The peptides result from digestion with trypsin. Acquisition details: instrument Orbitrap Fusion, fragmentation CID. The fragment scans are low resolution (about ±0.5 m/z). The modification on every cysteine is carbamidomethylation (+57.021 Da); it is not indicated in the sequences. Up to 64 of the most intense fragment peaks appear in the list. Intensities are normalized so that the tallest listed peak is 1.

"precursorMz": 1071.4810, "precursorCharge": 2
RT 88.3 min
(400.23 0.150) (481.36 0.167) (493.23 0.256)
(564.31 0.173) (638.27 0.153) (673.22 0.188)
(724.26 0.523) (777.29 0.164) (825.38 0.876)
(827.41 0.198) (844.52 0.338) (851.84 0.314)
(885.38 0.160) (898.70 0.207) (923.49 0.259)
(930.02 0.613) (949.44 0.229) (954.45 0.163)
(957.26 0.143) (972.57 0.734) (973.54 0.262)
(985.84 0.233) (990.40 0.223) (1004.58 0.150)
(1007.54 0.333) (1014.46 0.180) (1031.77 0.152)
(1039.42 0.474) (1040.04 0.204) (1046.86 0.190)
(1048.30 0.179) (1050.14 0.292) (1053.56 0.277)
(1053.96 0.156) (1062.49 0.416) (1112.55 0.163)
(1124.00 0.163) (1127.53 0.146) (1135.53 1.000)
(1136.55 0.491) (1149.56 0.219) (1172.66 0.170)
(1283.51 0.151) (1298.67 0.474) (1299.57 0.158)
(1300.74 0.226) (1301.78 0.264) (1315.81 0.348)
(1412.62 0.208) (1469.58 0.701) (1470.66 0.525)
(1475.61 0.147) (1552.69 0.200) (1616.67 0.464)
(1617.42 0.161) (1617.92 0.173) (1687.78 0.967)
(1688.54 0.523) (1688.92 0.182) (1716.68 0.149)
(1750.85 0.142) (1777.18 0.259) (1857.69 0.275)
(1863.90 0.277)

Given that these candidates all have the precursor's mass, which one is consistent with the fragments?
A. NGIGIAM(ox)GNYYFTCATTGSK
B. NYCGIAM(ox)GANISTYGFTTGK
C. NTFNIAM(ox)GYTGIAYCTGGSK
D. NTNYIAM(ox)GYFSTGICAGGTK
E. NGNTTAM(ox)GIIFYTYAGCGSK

Candidate A, NGIGIAM(ox)GNYYFTCATTGSK.

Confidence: high, 99%
Peak annotations:
493.23	y5
564.31	y6
724.26	y7
825.38	y8
972.57	y9
1135.53	y10
1298.67	y11
1412.62	y12
1469.58	y13
1616.67	y14
1687.78	y15
1857.69	y17
1014.46	y19^2+
673.22	b7
844.52	b9
1007.54	b10
1750.85	b16
954.45	y9-H2O
827.41	b9-NH3
990.40	b10-NH3
1300.74	b12-NH3
1062.49	prec-H2O^2+
973.54	y9 isotope
1136.55	y10 isotope
1470.66	y13 isotope